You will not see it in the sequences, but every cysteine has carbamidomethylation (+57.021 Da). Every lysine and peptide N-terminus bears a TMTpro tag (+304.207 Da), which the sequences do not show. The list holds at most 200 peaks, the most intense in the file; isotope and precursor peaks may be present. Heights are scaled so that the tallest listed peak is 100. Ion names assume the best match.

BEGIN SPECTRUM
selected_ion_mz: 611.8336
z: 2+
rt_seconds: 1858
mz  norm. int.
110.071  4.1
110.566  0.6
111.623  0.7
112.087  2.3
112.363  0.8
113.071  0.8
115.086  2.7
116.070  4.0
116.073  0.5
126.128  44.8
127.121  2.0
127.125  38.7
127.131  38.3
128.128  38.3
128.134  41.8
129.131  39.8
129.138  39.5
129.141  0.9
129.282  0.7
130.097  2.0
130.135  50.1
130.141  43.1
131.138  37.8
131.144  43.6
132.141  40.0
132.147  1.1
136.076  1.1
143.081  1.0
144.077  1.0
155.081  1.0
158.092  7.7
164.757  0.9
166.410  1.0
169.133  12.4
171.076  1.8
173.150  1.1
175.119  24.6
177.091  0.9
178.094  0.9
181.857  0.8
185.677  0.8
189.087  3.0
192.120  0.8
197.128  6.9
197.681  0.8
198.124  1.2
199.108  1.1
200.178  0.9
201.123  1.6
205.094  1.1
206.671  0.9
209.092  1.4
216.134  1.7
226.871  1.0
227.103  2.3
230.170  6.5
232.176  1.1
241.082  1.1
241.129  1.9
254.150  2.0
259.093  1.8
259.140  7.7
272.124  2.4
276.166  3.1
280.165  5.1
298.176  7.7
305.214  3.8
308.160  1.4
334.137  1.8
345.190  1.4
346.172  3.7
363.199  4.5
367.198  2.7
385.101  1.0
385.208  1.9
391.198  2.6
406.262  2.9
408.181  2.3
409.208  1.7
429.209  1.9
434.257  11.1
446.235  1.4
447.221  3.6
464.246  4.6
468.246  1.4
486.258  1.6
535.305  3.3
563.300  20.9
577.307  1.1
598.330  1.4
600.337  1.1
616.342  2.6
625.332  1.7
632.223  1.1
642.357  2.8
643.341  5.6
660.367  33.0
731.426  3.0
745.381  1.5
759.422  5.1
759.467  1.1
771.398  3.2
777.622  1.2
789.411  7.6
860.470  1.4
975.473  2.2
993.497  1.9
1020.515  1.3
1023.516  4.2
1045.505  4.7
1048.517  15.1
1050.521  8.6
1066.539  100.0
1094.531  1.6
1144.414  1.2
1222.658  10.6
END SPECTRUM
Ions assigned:
175.119 y1 +R
276.166 y2 +T
363.199 y3 +S
464.246 y4 +T
660.367 y6 +PV
789.411 y7 +E
434.257 b1 +E
563.300 b2 +E
759.422 b4 +PV
860.470 b5 +T
158.092 y1-17
259.140 y2-17
345.190 y3-18
346.172 y3-17
446.235 y4-18
447.221 y4-17
642.357 y6-18
643.341 y6-17
771.398 y7-18
406.262 a1
535.305 a2
731.426 a4
1222.658 p
280.165 internal PVT-18
298.176 internal PVT
385.208 internal PVTS
486.258 internal PVTST
112.087 imm. R-17
305.214 whole tag
126.128 reporter
127.121 reporter
127.125 reporter
127.131 reporter
128.128 reporter
128.134 reporter
129.131 reporter
129.138 reporter
129.141 reporter
130.135 reporter
130.141 reporter
131.138 reporter
131.144 reporter
132.141 reporter
132.147 reporter
Best match: EEPVTSTR
Est. probability: 99%
Modifications: only the fixed ones | Formula: C45[13C]7H88N12[15N]2O19 | Calculated monoisotopic mass: 1221.6526 Da | Error: +0.1 ppm | Matched intensity: 73% | Backbone bonds with an ion: 6 of 7 | From protein: RNA polymerase II-associated protein 1 (Rpap1, Q80TE0) | Residues: 292-299 | Precursor neutral mass: 1221.653 Da

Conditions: The sample was sourced from Mus musculus. Sample details: material: chondrocytes; extract: total protein (unenriched); fraction: 08. Digestion enzyme: trypsin. Instrument = Orbitrap Fusion Lumos.